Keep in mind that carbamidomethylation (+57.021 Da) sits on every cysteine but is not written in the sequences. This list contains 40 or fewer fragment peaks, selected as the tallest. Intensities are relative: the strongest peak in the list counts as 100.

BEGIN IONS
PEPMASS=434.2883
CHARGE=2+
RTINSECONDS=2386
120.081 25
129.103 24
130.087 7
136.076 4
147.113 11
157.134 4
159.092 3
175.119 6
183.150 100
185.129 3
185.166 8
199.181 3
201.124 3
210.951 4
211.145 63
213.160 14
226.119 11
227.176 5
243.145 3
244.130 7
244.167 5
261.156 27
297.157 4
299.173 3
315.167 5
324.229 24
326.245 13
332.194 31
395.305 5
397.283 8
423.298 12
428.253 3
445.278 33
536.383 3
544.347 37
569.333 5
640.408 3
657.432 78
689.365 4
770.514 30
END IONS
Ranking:
1. PLLVIANK 90%
2. PILVLANK 10%
The I/L forms fit the peaks equally well.
Modified residues: none | Formula: C41H74N10O10 | Calculated mass: 866.5589 Da | Explained intensity: 88% | Bond coverage: 7 of 7 | Measured neutral mass: 866.562 Da
Fragment matches, assuming the first:
y1-H2O 129.103
y1-NH3 130.087
y1 147.113
int IA-CO 157.134
a2 183.150
int IA 185.129
int LV-CO 185.166
int LL-CO 199.181
b2 211.145
int LV 213.160
int LL 227.176
y2-H2O 243.145
y2-NH3 244.130
y2 261.156
int IAN 299.173
y3-NH3 315.167
b3 324.229
int LLV 326.245
y3 332.194
a4 395.305
int LVIA 397.283
b4 423.298
y4-NH3 428.253
y4 445.278
b5 536.383
y5 544.347
y6-NH3 640.408
y6 657.432
y7 770.514

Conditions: Source organism: Homo sapiens. The protease used was trypsin. Peptide fragmentation: HCD.